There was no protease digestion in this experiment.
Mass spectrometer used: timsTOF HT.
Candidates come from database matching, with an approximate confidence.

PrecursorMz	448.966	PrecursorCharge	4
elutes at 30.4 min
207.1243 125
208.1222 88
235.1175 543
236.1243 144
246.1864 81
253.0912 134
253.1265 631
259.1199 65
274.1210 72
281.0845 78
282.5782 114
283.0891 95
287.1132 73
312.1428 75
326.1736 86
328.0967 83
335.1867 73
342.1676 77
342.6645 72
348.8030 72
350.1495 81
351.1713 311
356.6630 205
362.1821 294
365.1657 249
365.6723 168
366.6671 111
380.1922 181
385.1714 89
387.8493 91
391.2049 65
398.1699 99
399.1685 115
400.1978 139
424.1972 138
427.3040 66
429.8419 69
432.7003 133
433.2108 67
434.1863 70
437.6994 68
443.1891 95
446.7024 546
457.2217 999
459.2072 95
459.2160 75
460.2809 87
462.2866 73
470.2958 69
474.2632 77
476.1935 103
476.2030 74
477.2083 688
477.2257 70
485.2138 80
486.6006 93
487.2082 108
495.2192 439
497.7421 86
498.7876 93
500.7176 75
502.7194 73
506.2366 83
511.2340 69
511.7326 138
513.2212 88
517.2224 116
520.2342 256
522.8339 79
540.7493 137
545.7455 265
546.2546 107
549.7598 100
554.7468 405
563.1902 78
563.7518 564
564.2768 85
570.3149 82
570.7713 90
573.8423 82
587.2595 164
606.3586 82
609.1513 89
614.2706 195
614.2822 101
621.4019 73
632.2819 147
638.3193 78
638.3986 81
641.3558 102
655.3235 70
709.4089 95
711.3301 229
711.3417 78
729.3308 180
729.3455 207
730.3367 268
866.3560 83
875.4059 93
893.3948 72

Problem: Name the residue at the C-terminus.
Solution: H, that is, histidine.

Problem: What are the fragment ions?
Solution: {"y2-H2O": 235.1175, "y2": 253.1265, "b3-H2O": 362.1821, "b6++": 365.1657, "b3": 380.1922, "int(YFS)": 398.1699, "y3": 400.1978, "b7-H2O++": 437.6994, "b7++": 446.7024, "y4": 457.2217, "b4-H2O": 477.2083, "int(HDPH)": 487.2082, "b4": 495.2192, "b8-H2O++": 511.2340, "b8++": 520.2342, "b9-H2O++": 554.7468, "b9++": 563.7518, "int(PHYFS)": 632.2819, "b6": 729.3308}

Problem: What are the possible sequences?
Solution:
1. ELHDPHYFSPIGFPH (confidence 0.99)

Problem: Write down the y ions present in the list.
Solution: y2, y3 and y4.

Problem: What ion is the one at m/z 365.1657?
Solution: The peak at m/z 365.1657 is the ion b6++, which here means the first 6 residues (ELHDPH), charge 2+.